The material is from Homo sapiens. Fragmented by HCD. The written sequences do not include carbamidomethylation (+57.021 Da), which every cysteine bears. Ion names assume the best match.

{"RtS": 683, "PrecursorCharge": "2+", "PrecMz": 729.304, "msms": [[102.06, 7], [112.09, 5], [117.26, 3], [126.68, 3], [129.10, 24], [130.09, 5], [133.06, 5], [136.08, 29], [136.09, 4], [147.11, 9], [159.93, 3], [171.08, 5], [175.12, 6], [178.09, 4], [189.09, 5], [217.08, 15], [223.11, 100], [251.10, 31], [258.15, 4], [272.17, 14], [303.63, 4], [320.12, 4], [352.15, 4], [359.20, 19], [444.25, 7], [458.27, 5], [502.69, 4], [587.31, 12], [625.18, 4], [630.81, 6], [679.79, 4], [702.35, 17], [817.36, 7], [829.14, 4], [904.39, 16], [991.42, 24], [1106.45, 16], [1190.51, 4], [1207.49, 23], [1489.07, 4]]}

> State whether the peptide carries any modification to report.
None.

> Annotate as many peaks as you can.
175.12 → y1 +R
272.17 → y2 +P
359.20 → y3 +S
458.27 → y4 +V
587.31 → y5 +E
702.35 → y6 +D
817.36 → y7 +D
904.39 → y8 +S
991.42 → y9 +S
1106.45 → y10 +D
1207.49 → y11 +T
251.10 → b2 +SY
352.15 → b3 +T
223.11 → a2
189.09 → int. TD-CO
217.08 → int. TD
102.06 → imm E
112.09 → imm R-NH3
136.08 → imm Y

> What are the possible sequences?
SYTDSSDDEVSPR - firm, 99%

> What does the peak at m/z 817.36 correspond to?
Assignment for m/z 817.36: y7, i.e. the last 7 residues (DDEVSPR), charge 1+.

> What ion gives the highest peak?
Ion: a2. m/z: 223.11. Corresponds to the first 2 residues (SY), charge 1+, minus CO.

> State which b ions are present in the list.
b2 and b3.